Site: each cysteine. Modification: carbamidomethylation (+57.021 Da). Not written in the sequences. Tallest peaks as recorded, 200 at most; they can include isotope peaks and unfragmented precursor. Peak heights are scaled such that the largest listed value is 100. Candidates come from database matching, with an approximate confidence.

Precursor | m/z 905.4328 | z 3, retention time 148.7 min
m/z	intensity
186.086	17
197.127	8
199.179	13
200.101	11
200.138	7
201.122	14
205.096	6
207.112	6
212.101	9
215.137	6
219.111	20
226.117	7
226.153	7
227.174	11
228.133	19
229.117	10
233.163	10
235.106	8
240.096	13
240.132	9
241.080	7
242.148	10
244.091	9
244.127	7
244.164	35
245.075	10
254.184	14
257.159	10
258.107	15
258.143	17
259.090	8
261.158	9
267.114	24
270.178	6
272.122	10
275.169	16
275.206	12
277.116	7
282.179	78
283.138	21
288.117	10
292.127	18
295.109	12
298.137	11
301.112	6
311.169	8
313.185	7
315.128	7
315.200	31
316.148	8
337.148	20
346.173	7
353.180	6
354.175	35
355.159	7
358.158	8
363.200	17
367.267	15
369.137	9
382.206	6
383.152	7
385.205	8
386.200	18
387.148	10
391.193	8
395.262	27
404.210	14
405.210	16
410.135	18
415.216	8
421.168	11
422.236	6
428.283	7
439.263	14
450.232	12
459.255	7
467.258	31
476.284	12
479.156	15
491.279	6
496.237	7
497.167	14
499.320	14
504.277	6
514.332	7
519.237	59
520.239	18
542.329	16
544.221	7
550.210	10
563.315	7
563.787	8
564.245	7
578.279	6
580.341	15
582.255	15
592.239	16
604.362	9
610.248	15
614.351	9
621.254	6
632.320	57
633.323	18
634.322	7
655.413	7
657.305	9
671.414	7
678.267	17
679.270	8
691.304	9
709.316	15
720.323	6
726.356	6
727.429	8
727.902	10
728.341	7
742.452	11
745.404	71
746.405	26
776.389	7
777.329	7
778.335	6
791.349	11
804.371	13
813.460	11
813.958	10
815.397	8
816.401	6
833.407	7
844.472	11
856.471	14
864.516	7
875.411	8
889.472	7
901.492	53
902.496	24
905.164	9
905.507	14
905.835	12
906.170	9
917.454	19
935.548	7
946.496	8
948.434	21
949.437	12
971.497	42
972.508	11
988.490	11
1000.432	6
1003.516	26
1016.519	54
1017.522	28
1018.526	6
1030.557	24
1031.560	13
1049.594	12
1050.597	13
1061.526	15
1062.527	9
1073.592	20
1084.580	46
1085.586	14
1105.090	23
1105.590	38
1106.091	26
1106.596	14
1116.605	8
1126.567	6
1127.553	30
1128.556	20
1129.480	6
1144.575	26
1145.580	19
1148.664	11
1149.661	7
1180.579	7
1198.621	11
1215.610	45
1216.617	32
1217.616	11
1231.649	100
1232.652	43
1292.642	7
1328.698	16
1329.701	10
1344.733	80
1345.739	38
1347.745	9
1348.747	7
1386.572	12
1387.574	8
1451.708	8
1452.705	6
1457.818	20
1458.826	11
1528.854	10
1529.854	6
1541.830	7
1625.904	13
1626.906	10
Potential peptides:
1) YMDSIVSGFEEQLAQDGVIIDEQK: 99%
Mods: none | Elemental formula: C118H184N28O43S | Monoisotopic mass: 2713.2793 Da | Error: -1.0 ppm | Backbone bonds with an ion: 18 of 23 | Protein match: Envoplakin-like (LOC115575925, A0A671TZM8) | Measured neutral mass: 2713.277 Da
Matched peaks: 275.169 -> y2 +QK, 404.210 -> y3 +E, 519.237 -> y4 +D, 632.320 -> y5 +I, 745.404 -> y6 +I, 844.472 -> y7 +V, 901.492 -> y8 +G, 1016.519 -> y9 +D, 1144.575 -> y10 +Q, 1215.610 -> y11 +A, 1328.698 -> y12 +L, 295.109 -> b2 +YM, 410.135 -> b3 +D, 497.167 -> b4 +S, 610.248 -> b5 +I, 709.316 -> b6 +V, 1000.432 -> b9 +SGF, 1129.480 -> b10 +E, 1386.572 -> b12 +EQ, 257.159 -> y2-H2O, 258.143 -> y2-NH3, 386.200 -> y3-H2O, 1126.567 -> y10-H2O, 1127.553 -> y10-NH3, 563.787 -> y10-H2O^2+, 479.156 -> b4-H2O, 592.239 -> b5-H2O, 691.304 -> b6-H2O, 267.114 -> a2, 582.255 -> a5, 226.117 -> internal-VSG-H2O, 244.127 -> internal-VSG, 270.178 -> internal-GVI, 272.122 -> internal-DGV, 292.127 -> internal-SGF, 298.137 -> internal-DSI-H2O, 301.112 -> internal-QDG, 313.185 -> internal-QLA, 315.128 -> internal-AQD, 316.148 -> internal-DSI, 358.158 -> internal-IDE, 369.137 -> internal-EEQ-H2O, 385.205 -> internal-DGVI, 387.148 -> internal-EEQ, 391.193 -> internal-VSGF, 415.216 -> internal-DSIV, 421.168 -> internal-SGFE, 520.239 -> y4 13C, 633.323 -> y5 13C, 634.322 -> y5 13C2, 746.405 -> y6 13C, 902.496 -> y8 13C, 1017.522 -> y9 13C, 1018.526 -> y9 13C2, 1128.556 -> y10-NH3 13C, 1145.580 -> y10 13C, 1216.617 -> y11 13C, 1217.616 -> y11 13C2, 1329.701 -> y12 13C, 1387.574 -> b12 13C
Looks chimeric with: NAPAIIFIDELDAIAPK, charge 2, m/z 906.00; its peaks: 186.086 -> b2, 244.164 -> y2, 283.138 -> b3, 315.200 -> y3, 354.175 -> b4, 428.283 -> y4, 467.258 -> b5, 499.320 -> y5, 580.341 -> b6, 727.429 -> y7, 856.471 -> y8, 971.497 -> y9, 1084.580 -> y10, 1231.649 -> y11, 1344.733 -> y12, 1457.818 -> y13, 1528.854 -> y14, 1625.904 -> y15

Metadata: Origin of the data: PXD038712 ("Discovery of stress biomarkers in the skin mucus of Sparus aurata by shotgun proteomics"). Derived from Sparus aurata. Conditions of this sample: material: skin mucus; treatment: hypoxia. Proteins were digested with trypsin. Spectrometer: Q Exactive.